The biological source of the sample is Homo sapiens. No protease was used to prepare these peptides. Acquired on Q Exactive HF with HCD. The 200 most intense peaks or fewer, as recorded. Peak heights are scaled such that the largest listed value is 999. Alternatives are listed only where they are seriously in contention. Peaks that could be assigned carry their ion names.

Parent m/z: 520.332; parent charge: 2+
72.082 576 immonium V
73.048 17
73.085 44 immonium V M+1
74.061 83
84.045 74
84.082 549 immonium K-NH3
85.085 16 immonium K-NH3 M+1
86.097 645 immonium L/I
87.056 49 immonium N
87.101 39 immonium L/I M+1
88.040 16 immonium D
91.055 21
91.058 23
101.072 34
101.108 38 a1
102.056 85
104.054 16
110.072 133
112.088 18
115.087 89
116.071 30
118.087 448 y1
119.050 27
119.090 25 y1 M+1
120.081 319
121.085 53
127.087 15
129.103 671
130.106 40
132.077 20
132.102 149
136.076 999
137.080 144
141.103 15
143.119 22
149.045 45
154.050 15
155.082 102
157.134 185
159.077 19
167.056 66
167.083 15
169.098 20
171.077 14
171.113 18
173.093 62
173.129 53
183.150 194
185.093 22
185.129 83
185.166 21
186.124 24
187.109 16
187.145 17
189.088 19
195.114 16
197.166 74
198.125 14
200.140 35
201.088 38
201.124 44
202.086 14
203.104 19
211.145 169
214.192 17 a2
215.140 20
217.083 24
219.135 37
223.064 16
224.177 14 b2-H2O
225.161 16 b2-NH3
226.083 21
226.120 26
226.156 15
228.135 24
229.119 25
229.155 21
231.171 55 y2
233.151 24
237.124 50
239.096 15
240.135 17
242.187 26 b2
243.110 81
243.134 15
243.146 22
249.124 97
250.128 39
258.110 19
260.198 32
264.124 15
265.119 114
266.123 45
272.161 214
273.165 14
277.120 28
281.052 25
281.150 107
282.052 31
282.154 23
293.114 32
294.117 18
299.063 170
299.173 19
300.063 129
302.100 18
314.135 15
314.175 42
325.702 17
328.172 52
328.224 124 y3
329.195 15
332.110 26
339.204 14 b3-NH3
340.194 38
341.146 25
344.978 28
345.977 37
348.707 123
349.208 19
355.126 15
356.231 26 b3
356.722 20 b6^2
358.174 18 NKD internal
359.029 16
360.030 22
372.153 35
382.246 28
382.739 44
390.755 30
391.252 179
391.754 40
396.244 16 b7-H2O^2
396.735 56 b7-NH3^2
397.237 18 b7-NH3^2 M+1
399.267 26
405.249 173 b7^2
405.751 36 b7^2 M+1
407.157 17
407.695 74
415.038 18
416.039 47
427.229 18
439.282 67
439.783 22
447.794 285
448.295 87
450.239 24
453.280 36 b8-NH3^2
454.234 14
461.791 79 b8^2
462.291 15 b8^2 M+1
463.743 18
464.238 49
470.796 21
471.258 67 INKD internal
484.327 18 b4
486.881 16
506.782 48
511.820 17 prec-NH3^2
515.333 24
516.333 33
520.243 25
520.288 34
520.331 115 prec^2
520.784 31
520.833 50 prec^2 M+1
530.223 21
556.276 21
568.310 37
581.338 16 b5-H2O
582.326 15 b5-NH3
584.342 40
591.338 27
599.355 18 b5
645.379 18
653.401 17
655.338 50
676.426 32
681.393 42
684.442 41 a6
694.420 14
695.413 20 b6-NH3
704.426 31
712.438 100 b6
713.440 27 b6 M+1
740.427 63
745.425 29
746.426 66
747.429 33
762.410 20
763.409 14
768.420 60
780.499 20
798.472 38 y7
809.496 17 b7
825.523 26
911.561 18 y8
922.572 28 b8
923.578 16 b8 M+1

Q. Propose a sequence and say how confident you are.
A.
  KINKDLPLV (confidence 0.98)

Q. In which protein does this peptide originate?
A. Centrosomal protein of 78 kDa (CEP78, Q5JTW2), residues 63 to 71.